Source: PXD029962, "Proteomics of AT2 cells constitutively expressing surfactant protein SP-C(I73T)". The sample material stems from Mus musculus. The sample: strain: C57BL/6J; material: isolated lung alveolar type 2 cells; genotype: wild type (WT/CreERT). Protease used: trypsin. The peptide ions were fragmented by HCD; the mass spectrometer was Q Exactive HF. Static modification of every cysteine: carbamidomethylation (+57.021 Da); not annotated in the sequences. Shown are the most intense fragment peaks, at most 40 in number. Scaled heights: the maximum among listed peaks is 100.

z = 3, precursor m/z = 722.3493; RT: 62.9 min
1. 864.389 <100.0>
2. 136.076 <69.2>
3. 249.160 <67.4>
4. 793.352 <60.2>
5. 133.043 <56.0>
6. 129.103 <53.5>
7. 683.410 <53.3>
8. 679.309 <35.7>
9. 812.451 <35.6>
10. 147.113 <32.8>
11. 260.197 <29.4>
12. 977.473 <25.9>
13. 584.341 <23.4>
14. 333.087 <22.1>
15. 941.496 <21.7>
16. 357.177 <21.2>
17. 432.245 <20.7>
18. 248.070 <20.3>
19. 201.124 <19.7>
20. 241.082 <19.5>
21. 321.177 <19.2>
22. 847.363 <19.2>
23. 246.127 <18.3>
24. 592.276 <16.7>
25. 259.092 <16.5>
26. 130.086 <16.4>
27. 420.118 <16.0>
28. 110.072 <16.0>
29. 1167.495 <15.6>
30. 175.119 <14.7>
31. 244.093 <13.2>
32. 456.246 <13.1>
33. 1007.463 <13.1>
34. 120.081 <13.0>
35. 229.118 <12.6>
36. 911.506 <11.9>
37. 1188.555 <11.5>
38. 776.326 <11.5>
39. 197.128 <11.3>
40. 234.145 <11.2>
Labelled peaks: 864.389 y8, 793.352 y7, 133.043 Imm-C(cam), 129.103 y1-H2O, 683.410 b6, 679.309 y6, 812.451 b7, 147.113 y1, 260.197 y2, 977.473 y9, 584.341 b5, 333.087 int. CGD, 941.496 b8, 357.177 int. NEL, 432.245 y4, 248.070 int. SC, 201.124 int. VE-CO, 241.082 int. EE-H2O, 847.363 y8-NH3, 592.276 y5, 259.092 int. EE, 130.086 y1-NH3, 420.118 int. SCGD, 244.093 int. NE, 456.246 int. VNEL, 229.118 int. VE, 1188.555 b10, 776.326 y7-NH3
Possible sequences:
#1 KVNELVEESCIANSCGDLK, 99%
Calculated mass: 2164.0140 Da
Mass error: +5.6 ppm
Explained intensity: 74%
Protein match: Intraflagellar transport protein 88 homolog (Ift88, Q61371)
Residues: 143-161
Protein's organism: Mus musculus